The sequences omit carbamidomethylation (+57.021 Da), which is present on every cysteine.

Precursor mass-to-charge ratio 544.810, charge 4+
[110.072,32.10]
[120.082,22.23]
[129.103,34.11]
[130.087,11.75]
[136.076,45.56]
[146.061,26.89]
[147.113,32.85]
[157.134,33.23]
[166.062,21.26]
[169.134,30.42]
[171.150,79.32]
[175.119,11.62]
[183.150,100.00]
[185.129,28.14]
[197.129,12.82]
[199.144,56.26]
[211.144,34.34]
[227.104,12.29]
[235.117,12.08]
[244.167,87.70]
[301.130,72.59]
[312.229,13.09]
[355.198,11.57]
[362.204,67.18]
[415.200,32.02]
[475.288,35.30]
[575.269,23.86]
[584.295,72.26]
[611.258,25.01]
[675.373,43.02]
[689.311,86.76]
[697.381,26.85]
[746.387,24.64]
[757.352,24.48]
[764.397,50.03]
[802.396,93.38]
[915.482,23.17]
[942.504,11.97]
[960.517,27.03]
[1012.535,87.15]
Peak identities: 147.113 = y1, 244.167 = y2, 575.269 = y5, 689.311 = y6, 802.396 = y7, 915.482 = y8, 1012.535 = y9, 129.103 = y1-H2O, 130.087 = y1-NH3, 355.198 = y3-H2O
Interpretation: RRVNSLPEVLPILNSDEPK [90%]
Modifications: none | Chemical formula: C95H162N28O30 | Backbone bonds with an ion: 7 of 18 | Protein: Integrin alpha-6 (ITGA6, P23229) | Organism: Homo sapiens

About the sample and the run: Biological source: Homo sapiens. The digesting enzyme was trypsin. Fragment ions were generated by HCD.